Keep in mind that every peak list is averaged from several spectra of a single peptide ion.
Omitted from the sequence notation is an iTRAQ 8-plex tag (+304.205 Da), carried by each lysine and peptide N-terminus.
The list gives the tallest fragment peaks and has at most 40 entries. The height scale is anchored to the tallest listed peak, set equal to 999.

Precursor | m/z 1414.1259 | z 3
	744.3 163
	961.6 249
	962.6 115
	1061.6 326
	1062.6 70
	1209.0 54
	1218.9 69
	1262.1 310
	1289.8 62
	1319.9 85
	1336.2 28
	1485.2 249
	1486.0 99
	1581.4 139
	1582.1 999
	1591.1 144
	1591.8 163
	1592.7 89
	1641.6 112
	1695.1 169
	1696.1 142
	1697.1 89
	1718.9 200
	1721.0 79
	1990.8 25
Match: FSDGHIVPDFIADFISIPNGVLPPVLKPGVDISR
P(correct): 60%
Alternatives: none in contention
Matched peaks: 1582.1 (y12), 1262.1 (y21²⁺), 961.6 (b6), 1485.2 (y25²⁺), 1718.9 (b13), 1695.1 (y13), 1591.1 (y27²⁺), 1696.1 (y13+i), 962.6 (b6+i)

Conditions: The sample derives from Arabidopsis thaliana. Spectra were acquired by CID fragmentation. Fragment masses are of low resolution, good to about 0.5 m/z.